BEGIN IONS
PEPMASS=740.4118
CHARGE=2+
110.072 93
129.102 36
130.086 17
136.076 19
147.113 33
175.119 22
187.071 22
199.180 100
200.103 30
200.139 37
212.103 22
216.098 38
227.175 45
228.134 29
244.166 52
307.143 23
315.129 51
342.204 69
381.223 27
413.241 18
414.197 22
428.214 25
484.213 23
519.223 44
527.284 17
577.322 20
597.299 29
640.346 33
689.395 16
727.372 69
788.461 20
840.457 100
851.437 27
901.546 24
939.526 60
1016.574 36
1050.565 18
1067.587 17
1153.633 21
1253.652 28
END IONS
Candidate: LLDAQVLSGTTHPK, firm, 99%
Chemical formula: C65H110N18O21; Monoisotopic mass: 1478.8093 Da; Precursor mass error: -0.2 ppm; Share of listed intensity explained: 72%; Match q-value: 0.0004; Measured neutral mass: 1478.809 Da
Peak assignments:
199.180 → a2
840.457 → y8
110.072 → H immonium
727.372 → y7
342.204 → b3
939.526 → y9
244.166 → y2
315.129 → internal-DAQ
227.175 → b2
200.139 → internal-QV-CO
129.102 → y1-H2O
640.346 → y6
147.113 → y1
200.103 → internal-AQ
228.134 → internal-QV
1253.652 → y12
381.223 → y3
428.214 → internal-LDAQ
414.197 → internal-DAQV
187.071 → internal-DA
1050.565 → y10-NH3
413.241 → b4
130.086 → y1-NH3
1067.587 → y10

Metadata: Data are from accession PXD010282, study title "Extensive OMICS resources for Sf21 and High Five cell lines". The study covers Spodoptera frugiperda and Trichoplusia ni. Sample details: strain: Sf21; material: cells; extract: tryptic peptides, high pH reversed-phase prefractionated; method: MaxQuant Andromeda peak list, HCD FTMS. The enzyme used for digestion was trypsin. Where isotope peaks gave a fragment's charge, it was converted to its singly charged m/z.